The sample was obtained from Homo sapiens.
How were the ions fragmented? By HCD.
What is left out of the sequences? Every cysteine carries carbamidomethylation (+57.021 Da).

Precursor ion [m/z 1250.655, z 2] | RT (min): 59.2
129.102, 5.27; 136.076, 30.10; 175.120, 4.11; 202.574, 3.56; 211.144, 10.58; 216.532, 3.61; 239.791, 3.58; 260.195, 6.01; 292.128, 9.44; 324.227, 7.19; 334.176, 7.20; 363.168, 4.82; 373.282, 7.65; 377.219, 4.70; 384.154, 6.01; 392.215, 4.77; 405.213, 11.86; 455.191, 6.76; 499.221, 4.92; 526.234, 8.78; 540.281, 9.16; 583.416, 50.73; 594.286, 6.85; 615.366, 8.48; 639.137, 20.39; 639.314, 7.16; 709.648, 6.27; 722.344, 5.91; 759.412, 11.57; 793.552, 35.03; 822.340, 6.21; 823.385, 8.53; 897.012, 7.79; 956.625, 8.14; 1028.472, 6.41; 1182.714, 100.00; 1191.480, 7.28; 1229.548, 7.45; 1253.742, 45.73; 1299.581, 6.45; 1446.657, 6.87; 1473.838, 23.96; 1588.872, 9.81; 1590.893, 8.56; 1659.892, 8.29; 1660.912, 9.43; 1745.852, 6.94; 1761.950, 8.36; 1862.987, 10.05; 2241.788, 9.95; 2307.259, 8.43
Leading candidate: ALYGYATTADGYAPEYPLPLIIK
Match confidence: almost certain
Next best: none close
Formula: C120H178N24O34
Backbone bonds with an ion: 12 of 22
Protein: Desmocollin-1 (DSC1, Q08554)
Protein positions: 209-231
Residues whose order the peaks leave open: A1-G4, Y5-A6, G11-Y12, P14-E15, P17-L18, P19-L20, I22-K23
Peak annotations:
| m/z | ion |
|---|---|
| 129.102 | y_1-H2O |
| 136.076 | Imm-Y |
| 211.144 | internal-PL |
| 260.195 | y_2 |
| 292.128 | internal-GYA |
| 324.227 | internal-LPL |
| 334.176 | internal-LYG |
| 373.282 | y_3 |
| 377.219 | a_4 |
| 384.154 | internal-YGY |
| 405.213 | b_4 |
| 455.191 | internal-YGYA |
| 583.416 | y_5 |
| 639.314 | b_6 |
| 722.344 | b_7-H2O |
| 793.552 | y_7 |
| 823.385 | b_8-H2O |
| 956.625 | y_8 |
| 1182.714 | y_10 |
| 1229.548 | b_12-H2O |
| 1253.742 | y_11 |
| 1473.838 | y_13 |
| 1588.872 | y_14 |
| 1659.892 | y_15 |